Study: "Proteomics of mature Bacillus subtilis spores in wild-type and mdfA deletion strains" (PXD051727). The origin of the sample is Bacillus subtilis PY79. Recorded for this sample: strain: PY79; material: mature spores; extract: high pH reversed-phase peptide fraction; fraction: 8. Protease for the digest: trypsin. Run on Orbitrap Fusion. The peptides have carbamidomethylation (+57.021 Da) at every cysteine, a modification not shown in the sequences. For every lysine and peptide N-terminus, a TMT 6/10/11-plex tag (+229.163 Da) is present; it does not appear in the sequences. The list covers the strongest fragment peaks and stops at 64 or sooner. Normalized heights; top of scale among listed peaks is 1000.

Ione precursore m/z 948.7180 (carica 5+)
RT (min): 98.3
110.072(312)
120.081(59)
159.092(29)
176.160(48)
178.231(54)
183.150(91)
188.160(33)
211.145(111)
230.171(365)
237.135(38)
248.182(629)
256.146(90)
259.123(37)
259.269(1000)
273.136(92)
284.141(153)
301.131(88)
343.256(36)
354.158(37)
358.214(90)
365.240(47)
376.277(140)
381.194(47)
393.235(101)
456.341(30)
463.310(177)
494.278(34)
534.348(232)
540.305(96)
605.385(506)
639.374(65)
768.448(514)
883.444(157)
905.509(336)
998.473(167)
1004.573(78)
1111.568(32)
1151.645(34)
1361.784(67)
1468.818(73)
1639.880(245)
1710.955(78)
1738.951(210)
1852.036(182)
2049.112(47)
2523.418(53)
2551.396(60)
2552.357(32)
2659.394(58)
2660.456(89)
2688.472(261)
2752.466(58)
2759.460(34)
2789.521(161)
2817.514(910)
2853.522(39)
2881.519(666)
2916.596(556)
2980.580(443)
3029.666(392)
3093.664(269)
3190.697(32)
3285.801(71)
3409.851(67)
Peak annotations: 376.28 is y1, 463.31 is y2, 534.35 is y3, 605.39 is y4, 768.45 is y5, 905.51 is y6, 1004.57 is y7, 1151.65 is y8, 1361.78 is y10, 393.24 is b1, 540.31 is b2, 639.37 is b3, 883.44 is b5, 998.47 is b6, 1468.82 is b8, 494.28 is y7-NH3^2, 365.24 is a1, 183.15 is internal-IP-CO, 211.15 is internal-IP, 237.14 is internal-VH, 256.15 is internal-PW-CO, 273.14 is internal-HY-CO, 284.14 is internal-PW, 301.13 is internal-HY, 358.21 is internal-PLF, 381.19 is internal-PWP, 110.07 is immonium H, 120.08 is immonium F, 159.09 is immonium W, 230.17 is cleaved tag
Possible identities:
  YFVEN(+0.98)DIKGTVINMSSVHEKIPWPLFVHYAASK picked at isotope +2 (strong)
Elemental formula: C211[13C]16H346N46[15N]4O57S; Share of listed intensity explained: 39%; Precursor neutral mass: 4738.554 Da (M+2 peak); Order taken from the database: E4-N5, I7-K8, G9-W23, P24-L25